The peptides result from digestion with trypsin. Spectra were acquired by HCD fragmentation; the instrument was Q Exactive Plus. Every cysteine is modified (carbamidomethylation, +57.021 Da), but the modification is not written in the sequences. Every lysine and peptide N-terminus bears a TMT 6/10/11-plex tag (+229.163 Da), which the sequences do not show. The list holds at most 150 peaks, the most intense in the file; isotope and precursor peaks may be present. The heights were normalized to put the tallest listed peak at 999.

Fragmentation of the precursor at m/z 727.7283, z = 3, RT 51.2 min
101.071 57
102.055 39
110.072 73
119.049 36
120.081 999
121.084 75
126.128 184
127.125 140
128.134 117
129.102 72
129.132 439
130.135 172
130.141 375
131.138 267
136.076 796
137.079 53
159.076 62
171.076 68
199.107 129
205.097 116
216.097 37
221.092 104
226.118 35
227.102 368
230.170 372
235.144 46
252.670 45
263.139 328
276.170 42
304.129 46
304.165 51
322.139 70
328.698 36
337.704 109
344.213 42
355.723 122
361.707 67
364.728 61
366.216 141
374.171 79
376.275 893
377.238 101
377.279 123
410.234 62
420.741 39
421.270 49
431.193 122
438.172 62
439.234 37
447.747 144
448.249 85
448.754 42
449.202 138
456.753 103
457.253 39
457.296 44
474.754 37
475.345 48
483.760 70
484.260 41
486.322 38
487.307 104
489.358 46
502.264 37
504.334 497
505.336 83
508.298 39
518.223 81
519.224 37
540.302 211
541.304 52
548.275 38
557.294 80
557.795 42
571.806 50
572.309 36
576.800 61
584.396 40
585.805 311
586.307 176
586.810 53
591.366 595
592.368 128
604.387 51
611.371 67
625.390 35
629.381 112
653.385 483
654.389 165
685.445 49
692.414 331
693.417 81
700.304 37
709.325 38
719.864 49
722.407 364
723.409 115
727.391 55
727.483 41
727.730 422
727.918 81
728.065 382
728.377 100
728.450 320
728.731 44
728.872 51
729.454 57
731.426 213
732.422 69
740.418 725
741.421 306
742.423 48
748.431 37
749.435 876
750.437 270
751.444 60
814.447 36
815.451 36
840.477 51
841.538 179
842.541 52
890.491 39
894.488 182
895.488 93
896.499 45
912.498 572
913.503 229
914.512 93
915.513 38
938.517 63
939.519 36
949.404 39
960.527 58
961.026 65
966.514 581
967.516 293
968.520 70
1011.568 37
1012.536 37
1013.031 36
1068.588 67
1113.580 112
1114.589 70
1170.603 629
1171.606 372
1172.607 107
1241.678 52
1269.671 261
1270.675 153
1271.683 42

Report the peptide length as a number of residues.
A total of 15 residues.

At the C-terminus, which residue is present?
Residue: lysine (K).

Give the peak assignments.
ion	m/z
immonium Q	101.071
immonium E	102.055
immonium F	120.081
immonium F 13C	121.084
tag reporter	126.128
tag reporter	127.125
tag reporter	128.134
tag reporter	129.132
tag reporter	130.135
tag reporter	130.141
tag reporter	131.138
immonium Y	136.076
immonium Y 13C	137.079
int(GT)	159.076
int(PE-28)	199.107
int(FG)	205.097
int(SQ)	216.097
int(YG)	221.092
int(PE)	227.102
tag ion	230.170
int(VY-28)	235.144
y2^2	252.670
int(VY)	263.139
int(YGT-18)	304.129
int(FGV)	304.165
int(YGT)	322.139
y4-18^2	337.704
y5-18^2	366.216
int(PEF)	374.171
y1	376.275
b1	377.238
y1 13C	377.279
int(PEFG)	431.193
y6-18^2	447.747
y6-18^2 13C	448.249
y6-18^2 13C2	448.754
y6^2	456.753
y6^2 13C	457.253
y2-18	486.322
y2-17	487.307
y2	504.334
y2 13C	505.336
b2	540.302
b2 13C	541.304
y3	591.366
y3 13C	592.368
a3	625.390
b3	653.385
b3 13C	654.389
y4	692.414
y4 13C	693.417
b4-18	722.407
b4-18 13C	723.409
prec^3	727.730
prec^3 13C	728.065
y5-18	731.426
y5-18 13C	732.422
b4	740.418
b4 13C	741.421
b4 13C2	742.423
y5	749.435
y5 13C	750.437
y5 13C2	751.444
y6-18	894.488
y6-18 13C	895.488
y6-18 13C2	896.499
y6	912.498
y6 13C	913.503
y6 13C2	914.512
y6 13C3	915.513
a6	938.517
a6 13C	939.519
b6	966.514
b6 13C	967.516
b6 13C2	968.520
y7	1011.568
y8	1068.588
b7	1113.580
b7 13C	1114.589
b8	1170.603
b8 13C	1171.606
b8 13C2	1172.607
a9	1241.678
b9	1269.671
b9 13C	1270.675
b9 13C2	1271.683

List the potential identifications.
FYISPEFGVYGTSQK
Assignment confidence: near certain, 99%

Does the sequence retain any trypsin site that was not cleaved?
No site was missed.

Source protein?
Porin family protein (DQK91_12955, A0A6P1ZGC4), residues 31 to 45.